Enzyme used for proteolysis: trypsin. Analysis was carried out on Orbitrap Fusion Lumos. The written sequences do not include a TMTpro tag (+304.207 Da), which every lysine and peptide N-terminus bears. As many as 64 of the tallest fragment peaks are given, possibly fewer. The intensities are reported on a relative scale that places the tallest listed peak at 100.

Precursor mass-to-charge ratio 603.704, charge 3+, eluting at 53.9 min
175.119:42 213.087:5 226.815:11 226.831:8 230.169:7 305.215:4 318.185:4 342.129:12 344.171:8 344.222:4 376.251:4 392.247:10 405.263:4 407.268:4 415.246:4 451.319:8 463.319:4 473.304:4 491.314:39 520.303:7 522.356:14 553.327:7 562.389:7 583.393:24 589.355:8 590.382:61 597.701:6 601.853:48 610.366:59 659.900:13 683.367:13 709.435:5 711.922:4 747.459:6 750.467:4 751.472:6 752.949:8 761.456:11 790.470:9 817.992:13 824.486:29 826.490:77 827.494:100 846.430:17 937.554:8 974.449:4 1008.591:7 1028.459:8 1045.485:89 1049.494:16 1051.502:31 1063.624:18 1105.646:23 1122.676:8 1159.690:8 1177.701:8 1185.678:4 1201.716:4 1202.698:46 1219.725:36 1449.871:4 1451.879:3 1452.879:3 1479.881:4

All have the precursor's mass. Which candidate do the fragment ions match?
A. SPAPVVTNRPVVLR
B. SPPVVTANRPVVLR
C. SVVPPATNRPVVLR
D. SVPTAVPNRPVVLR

C, sequence SVVPPATNRPVVLR. Matching the b and y ions to the spectrum gives 7 for A, 7 for B, 13 for C and 9 for D.

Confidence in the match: 99%
Assigned peaks: y1 = 175.12, y5 = 583.39, y10 = 1122.68, y11 = 1219.73, y11^2+ = 610.37, y12^2+ = 659.90, y13^2+ = 709.44, b1 = 392.25, b2 = 491.31, b3 = 590.38, b11^2+ = 711.92, b12^2+ = 761.46, b13^2+ = 817.99, y8-NH3 = 937.55, y9-NH3 = 1008.59, y10-NH3 = 1105.65, y10-NH3^2+ = 553.33, y11-H2O = 1201.72, y11-NH3 = 1202.70, y11-NH3^2+ = 601.85, b2-H2O = 473.30, b12-NH3^2+ = 752.95, a2 = 463.32, a3 = 562.39, parent-H2O^3+ = 597.70, tag ion = 305.22